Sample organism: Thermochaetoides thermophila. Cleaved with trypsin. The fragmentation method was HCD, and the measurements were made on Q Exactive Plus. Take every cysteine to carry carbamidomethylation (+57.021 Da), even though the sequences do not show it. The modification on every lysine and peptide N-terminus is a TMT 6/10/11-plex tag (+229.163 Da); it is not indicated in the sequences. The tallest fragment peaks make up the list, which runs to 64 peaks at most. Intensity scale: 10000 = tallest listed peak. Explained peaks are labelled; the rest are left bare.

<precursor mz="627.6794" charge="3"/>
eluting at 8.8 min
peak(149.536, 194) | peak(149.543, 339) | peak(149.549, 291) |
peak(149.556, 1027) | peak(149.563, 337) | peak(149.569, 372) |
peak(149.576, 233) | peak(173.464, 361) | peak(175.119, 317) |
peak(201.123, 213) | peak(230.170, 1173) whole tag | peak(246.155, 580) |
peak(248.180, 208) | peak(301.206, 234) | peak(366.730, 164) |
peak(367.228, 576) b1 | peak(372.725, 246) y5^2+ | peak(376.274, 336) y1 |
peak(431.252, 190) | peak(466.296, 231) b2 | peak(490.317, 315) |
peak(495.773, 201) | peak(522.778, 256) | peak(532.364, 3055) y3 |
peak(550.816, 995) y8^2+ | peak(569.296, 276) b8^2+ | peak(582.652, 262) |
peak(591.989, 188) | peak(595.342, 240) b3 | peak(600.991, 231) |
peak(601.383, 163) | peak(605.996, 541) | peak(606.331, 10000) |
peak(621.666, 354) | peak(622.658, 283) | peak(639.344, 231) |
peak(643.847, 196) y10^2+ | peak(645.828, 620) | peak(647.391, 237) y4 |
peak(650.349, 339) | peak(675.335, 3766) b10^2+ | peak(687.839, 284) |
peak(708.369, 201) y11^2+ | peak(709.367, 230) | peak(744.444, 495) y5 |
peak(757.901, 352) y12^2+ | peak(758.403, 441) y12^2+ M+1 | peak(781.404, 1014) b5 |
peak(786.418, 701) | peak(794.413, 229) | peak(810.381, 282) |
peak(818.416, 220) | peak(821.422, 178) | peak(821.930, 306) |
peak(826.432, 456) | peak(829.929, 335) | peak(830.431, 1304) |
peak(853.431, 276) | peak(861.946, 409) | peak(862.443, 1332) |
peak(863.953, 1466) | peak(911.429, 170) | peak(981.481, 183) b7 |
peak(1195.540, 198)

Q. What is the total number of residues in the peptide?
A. The peptide is 13 residues long.

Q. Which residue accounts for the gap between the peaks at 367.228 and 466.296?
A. The gap amounts to 99.068; the matching residue is valine (V) at residue mass 99.068.

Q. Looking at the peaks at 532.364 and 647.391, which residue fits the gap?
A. The step is 115.027; aspartate (D) has residue mass 115.027 and matches it.

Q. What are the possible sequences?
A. HVEADAERPDGVK
Estimated probability: 0.99

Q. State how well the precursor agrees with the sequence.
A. With a calculated m/z of 627.6792, the error comes to +0.3 ppm.

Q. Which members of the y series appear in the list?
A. y1, y3, y4, y5, y8, y10, y11 and y12.

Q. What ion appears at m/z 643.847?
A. Peak at m/z 643.847, assigned y10^2+: the last 10 residues (ADAERPDGVK), charge 2+.